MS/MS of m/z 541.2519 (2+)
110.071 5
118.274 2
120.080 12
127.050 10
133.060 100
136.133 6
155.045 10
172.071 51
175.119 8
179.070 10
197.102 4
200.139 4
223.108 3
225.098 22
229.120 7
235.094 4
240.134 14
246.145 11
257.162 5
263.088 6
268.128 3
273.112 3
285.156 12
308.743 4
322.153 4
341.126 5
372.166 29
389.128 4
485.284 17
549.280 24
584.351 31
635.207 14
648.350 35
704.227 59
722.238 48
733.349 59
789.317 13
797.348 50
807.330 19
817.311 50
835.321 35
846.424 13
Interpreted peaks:
ion	m/z
y_1 +R	175.119
y_2 +M(ox)	322.153
y_4 +NL	549.280
y_5 +V	648.350
y_6 +C(mmts)	797.348
b_2 +GN	172.071
b_3 +L	285.156
y_4-CH4SO	485.284
y_5-CH4SO	584.351
y_6-CH4SO	733.349
b_2-NH3	155.045
b_3-NH3	268.128
a_3	257.162
Best candidate: GNLC(mmts)VNLM(ox)R
Match probability: 0.99
Mods: methylthio (MMTS) blocking on C4 and oxidation on M8
Formula: C42H76N14O13S3
Precursor mass error: +1.3 ppm
Matched intensity: 37%
Bond coverage: 6 of 8
From protein: Complement C1q subcomponent subunit B (C1QB, P02746)
Residues: 178-186
Measured neutral mass: 1080.489 Da
Order not shown by the fragments: G1-N2, N6-L7

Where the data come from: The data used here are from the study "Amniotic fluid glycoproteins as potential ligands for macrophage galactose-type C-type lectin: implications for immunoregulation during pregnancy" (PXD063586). Sampled organism(s): Homo sapiens. Conditions of this sample: material: amniotic fluid. Proteolysis: trypsin. Spectra from Orbitrap Exploris 480.